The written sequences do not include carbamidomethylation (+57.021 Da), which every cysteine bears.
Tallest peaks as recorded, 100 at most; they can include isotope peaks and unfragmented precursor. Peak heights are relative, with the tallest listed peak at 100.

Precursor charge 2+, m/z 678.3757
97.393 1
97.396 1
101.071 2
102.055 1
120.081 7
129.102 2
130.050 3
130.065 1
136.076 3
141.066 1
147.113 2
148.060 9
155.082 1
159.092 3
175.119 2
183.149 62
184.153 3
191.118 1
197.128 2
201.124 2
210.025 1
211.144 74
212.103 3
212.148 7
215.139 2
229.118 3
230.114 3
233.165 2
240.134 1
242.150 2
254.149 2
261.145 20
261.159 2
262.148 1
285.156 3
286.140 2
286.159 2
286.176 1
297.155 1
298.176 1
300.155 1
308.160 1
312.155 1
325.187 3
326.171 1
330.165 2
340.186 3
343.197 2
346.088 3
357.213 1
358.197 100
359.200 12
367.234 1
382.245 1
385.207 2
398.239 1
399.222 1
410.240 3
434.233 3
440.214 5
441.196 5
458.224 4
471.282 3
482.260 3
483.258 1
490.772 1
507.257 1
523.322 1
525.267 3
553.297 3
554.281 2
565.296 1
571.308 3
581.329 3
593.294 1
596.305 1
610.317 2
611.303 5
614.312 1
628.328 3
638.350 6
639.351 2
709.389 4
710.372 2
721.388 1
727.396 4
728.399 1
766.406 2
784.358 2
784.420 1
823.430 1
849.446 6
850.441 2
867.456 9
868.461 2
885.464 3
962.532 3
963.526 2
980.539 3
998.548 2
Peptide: QTIDLGVGTIPLE
Certainty: 0.99
Elemental formula: C60H102N14O21
Calculated mass: 1354.7344 Da
Cleavages seen: 11 of 12
Protein match: BHLH domain-containing protein (PLOB_00025337, A0ABN8MWH9)
Measured neutral mass: 1354.737 Da
Cleavage: one end was not made by the enzyme
Ion assignments: 148.060 y1+, 261.145 y2+, 358.197 y3+, 471.282 y4+, 230.114 b2+, 343.197 b3+, 458.224 b4+, 571.308 b5+, 628.328 b6+, 727.396 b7+, 784.420 b8+, 885.464 b9+, 998.548 b10+, 130.050 y1-H2O+, 340.186 y3-H2O+, 212.103 b2-H2O+, 325.187 b3-H2O+, 326.171 b3-NH3+, 440.214 b4-H2O+, 441.196 b4-NH3+, 553.297 b5-H2O+, 554.281 b5-NH3+, 610.317 b6-H2O+, 611.303 b6-NH3+, 709.389 b7-H2O+, 710.372 b7-NH3+, 766.406 b8-H2O+, 867.456 b9-H2O+, 980.539 b10-H2O+, 101.071 a1+, 183.149 IP-CO internal, 197.128 TI-H2O internal, 201.124 ID-CO internal, 211.144 IP internal, 215.139 TI internal, 229.118 ID internal, 286.140 DLG internal, 312.155 TID-H2O internal, 330.165 TID internal, 385.207 DLGV internal, 399.222 IDLG internal, 102.055 immonium E, 184.153 IP-CO internal 13C, 212.148 IP internal 13C, 262.148 y2+ 13C, 359.200 y3+ 13C, 728.399 b7+ 13C, 868.461 b9-H2O+ 13C

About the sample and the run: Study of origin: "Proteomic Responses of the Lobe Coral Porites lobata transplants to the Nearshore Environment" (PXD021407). Sampled organism(s): Porites lobata. Coral host S9 fraction in 6 M urea, centrifuged to remove zooxanthellae; reduced, alkylated, trypsin-digested; nanoLC C18 (5-35% acetonitrile, 90 min) on Q Exactive, top-20 DDA, triplicate injections, QC every 5th injection. Sample details: material: coral fragment; extract: host S9 post-mitochondrial protein fraction, tryptic digest. Digestion protease: trypsin. The measurements used Q Exactive as the mass spectrometer and HCD for fragmentation.